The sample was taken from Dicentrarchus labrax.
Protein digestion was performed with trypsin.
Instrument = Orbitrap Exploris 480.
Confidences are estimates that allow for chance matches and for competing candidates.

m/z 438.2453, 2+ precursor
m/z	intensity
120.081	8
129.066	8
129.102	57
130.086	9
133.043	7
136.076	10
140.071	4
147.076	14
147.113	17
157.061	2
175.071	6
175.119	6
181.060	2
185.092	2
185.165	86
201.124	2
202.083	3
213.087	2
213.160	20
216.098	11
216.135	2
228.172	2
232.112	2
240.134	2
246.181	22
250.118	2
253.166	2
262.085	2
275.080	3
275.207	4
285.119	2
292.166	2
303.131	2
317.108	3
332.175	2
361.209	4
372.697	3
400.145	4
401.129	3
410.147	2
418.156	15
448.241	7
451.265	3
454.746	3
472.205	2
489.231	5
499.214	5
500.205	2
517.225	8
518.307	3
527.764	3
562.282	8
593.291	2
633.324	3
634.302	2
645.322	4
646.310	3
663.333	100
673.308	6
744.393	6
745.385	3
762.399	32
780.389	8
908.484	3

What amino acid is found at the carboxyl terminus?
It is lysine (K).

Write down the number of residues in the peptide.
Residue count: 8.

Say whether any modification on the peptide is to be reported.
No, none to report.

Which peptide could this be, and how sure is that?
IVTNSDVK 99%

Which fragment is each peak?
147.113 [y1], 246.181 [y2], 361.209 [y3], 448.241 [y4], 562.282 [y5], 663.333 [y6], 762.399 [y7], 213.160 [b2], 129.102 [y1-H2O], 130.086 [y1-NH3], 228.172 [y2-H2O], 645.322 [y6-H2O], 646.310 [y6-NH3], 744.393 [y7-H2O], 372.697 [y7-H2O²⁺], 185.165 [a2], 201.124 [int(VT)], 202.083 [int(NS)], 216.098 [int(TN)], 285.119 [int(TNS-H2O)], 303.131 [int(TNS)], 317.108 [int(NSD)], 418.156 [int(TNSD)]